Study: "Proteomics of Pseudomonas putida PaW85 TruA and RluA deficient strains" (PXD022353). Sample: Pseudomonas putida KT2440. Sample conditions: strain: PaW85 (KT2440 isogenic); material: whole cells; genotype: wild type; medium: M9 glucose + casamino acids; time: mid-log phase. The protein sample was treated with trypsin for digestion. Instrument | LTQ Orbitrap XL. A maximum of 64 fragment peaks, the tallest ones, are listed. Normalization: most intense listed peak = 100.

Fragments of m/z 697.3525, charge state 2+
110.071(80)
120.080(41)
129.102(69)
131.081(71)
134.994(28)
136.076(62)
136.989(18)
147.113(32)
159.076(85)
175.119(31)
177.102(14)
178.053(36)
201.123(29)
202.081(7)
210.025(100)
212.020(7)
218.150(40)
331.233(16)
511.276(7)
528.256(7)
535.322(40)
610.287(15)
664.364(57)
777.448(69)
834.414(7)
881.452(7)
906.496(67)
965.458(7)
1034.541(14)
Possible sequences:
- SASNQEIEGFLAK - confident, 99%
Molecular formula: C60H96N16O22; Calculated mass: 1392.6885 Da; Mass error: +1.4 ppm; Explained intensity: 60%; Cleavages seen: 9 of 12; Source protein: Soluble lytic transglycosylase (PP_2130, Q88L07); Precursor neutral mass: 1392.690 Da
Assignments:
- imm. F, 120.08
- y1-H2O, 129.10
- a2, 131.08
- y1, 147.11
- b2, 159.08
- y2-NH3, 201.12
- SN internal, 202.08
- y2, 218.15
- y3, 331.23
- y5, 535.32
- y6, 664.36
- y7, 777.45
- y8, 906.50
- y9, 1034.54